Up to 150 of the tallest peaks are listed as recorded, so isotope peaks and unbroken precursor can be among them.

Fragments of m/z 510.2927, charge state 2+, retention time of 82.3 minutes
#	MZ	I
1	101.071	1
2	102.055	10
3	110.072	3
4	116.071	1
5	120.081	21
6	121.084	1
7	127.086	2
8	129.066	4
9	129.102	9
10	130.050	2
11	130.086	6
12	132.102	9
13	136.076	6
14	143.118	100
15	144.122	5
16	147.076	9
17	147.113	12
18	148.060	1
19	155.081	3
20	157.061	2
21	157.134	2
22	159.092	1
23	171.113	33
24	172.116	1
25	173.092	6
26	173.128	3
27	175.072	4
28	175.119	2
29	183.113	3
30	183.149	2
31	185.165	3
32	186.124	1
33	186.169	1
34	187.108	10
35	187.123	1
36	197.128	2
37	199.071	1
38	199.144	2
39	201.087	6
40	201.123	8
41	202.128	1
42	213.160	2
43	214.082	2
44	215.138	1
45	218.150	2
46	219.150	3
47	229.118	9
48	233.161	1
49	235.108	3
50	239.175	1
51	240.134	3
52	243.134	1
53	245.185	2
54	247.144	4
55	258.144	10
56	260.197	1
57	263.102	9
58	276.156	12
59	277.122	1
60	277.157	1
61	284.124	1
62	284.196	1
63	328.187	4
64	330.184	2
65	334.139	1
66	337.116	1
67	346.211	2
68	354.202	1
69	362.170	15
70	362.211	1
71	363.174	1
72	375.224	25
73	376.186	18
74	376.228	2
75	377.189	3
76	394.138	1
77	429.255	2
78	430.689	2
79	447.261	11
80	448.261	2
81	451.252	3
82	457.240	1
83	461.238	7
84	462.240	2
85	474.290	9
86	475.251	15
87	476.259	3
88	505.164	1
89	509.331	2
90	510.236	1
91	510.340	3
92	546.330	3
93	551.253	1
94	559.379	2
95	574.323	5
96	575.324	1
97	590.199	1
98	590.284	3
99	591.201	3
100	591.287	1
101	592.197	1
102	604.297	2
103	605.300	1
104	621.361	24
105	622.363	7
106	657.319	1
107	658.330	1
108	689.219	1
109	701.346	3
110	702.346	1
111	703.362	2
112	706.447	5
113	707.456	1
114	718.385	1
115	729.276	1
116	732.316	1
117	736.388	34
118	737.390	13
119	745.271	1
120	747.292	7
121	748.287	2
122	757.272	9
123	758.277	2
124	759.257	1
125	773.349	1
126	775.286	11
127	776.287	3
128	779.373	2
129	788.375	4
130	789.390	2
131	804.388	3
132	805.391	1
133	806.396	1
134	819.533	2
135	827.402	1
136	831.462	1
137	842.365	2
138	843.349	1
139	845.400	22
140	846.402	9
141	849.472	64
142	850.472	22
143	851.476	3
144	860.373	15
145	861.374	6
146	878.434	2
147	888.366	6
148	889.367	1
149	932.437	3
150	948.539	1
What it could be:
  AVLDFVVEK - very high
Elemental formula: C48H78N10O14
Calculated monoisotopic mass: 1018.5699 Da
Mass error: +0.9 ppm
Bonds covered: 8 of 8
Neutral mass: 1018.571 Da
Fragment assignments: 147.113 (y1), 276.156 (y2), 375.224 (y3), 474.290 (y4), 621.361 (y5), 736.388 (y6), 849.472 (y7), 948.539 (y8), 171.113 (b2), 284.196 (b3), 129.102 (y1-H2O), 130.086 (y1-NH3), 258.144 (y2-H2O), 831.462 (y7-H2O), 143.118 (a2), 185.165 (internal VL-CO), 199.144 (internal VV), 201.123 (internal LD-CO), 213.160 (internal VL), 219.150 (internal FV-CO), 229.118 (internal LD), 235.108 (internal DF-CO), 247.144 (internal FV), 263.102 (internal DF), 328.187 (internal VLD), 346.211 (internal FVV), 362.170 (internal DFV), 376.186 (internal LDF), 461.238 (internal DFVV), 475.251 (internal VLDF), 102.055 (Imm-E), 120.081 (Imm-F), 121.084 (Imm-F iso1), 144.122 (a2 iso1), 172.116 (b2 iso1), 186.169 (internal VL-CO iso1), 202.128 (internal LD-CO iso1), 277.157 (y2 iso1), 363.174 (internal DFV iso1), 376.228 (y3 iso1), 377.189 (internal LDF iso1), 462.240 (internal DFVV iso1), 476.259 (internal VLDF iso1), 622.363 (y5 iso1), 737.390 (y6 iso1), 850.472 (y7 iso1), 851.476 (y7 iso2)

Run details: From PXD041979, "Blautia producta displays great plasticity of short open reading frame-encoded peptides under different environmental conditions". The sample material stems from Blautia producta ATCC 27340 = DSM 2950. Experimental condition: strain: DSM 2950; genome: CP039126; material: cells; time: exponential phase; medium: YCFA; extract: low-molecular-weight fraction, basic depletion (ACN/TEAB). The peptides result from digestion with trypsin. Frag. method: HCD.